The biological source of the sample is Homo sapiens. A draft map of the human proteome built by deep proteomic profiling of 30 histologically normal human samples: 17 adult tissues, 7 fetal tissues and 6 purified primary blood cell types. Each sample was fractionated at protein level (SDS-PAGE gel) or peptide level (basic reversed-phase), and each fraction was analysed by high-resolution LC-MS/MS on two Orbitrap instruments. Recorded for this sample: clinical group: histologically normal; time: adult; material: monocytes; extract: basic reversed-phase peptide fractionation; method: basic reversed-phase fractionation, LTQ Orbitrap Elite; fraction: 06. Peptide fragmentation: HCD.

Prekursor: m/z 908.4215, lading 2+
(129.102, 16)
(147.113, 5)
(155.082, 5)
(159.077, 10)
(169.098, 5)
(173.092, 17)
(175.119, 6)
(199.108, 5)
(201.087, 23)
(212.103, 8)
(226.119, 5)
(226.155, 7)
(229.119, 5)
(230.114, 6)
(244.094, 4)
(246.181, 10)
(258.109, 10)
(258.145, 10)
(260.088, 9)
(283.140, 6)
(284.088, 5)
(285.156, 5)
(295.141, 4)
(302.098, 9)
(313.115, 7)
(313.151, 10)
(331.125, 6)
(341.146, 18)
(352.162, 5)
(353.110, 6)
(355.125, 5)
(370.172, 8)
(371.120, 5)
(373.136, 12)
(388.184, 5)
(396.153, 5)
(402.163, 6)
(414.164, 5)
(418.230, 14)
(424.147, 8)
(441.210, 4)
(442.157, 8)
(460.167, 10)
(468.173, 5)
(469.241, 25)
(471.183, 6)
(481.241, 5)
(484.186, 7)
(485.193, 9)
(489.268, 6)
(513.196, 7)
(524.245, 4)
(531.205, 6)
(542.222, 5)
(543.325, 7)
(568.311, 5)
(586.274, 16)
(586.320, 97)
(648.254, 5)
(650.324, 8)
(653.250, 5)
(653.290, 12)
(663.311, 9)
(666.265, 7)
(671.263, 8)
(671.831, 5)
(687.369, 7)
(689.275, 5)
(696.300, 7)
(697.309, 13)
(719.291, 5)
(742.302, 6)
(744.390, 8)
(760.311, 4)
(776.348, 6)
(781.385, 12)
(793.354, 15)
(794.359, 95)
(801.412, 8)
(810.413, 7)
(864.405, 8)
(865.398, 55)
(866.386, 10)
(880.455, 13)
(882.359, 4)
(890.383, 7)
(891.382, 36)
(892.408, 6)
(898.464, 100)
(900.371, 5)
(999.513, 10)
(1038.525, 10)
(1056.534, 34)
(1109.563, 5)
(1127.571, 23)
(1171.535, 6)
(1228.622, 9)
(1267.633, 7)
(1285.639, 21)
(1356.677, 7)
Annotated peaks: 246.181 is y(2) +KV | 418.230 is y(4) +GD | 489.268 is y(5) +A | 586.320 is y(6) +P | 687.369 is y(7) +T | 744.390 is y(8) +G | 801.412 is y(9) +G | 898.464 is y(10) +P | 999.513 is y(11) +T | 1056.534 is y(12) +G | 1127.571 is y(13) +A | 1228.622 is y(14) +T | 1285.639 is y(15) +G | 1356.677 is y(16) +A | 201.087 is b(2) +AE | 258.109 is b(3) +G | 373.136 is b(4) +D | 460.167 is b(5) +S | 531.205 is b(6) +A | 689.275 is b(8) +GT | 760.311 is b(9) +A | 568.311 is y(6)-H2O | 880.455 is y(10)-H2O | 1038.525 is y(12)-H2O | 1109.563 is y(13)-H2O | 1267.633 is y(15)-H2O | 355.125 is b(4)-H2O | 442.157 is b(5)-H2O | 513.196 is b(6)-H2O | 671.263 is b(8)-H2O | 742.302 is b(9)-H2O | 900.371 is b(11)-H2O | 173.092 is a(2) | 230.114 is a(3) | 155.082 is int PG | 159.077 is int SA | 169.098 is int PA | 199.108 is int TP | 212.103 is int PGG | 226.119 is int PAG | 244.094 is int AGD | 260.088 is int GDS | 284.088 is int EGD-H2O | 302.098 is int EGD | 313.151 is int GTPG | 331.125 is int GDSA | 341.146 is int PAGD | 469.241 is int PAGDK | 481.241 is int PGGTPA
Best candidate: AEGDSAGTAGTPGGTPAGDKV
How sure: 99%
PTMs: none; Molecular formula: C73H118N22O32; Theoretical neutral mass: 1814.8282 Da; Precursor error: +0.1 ppm; Protein's organism: Homo sapiens; Precursor neutral mass: 1814.828 Da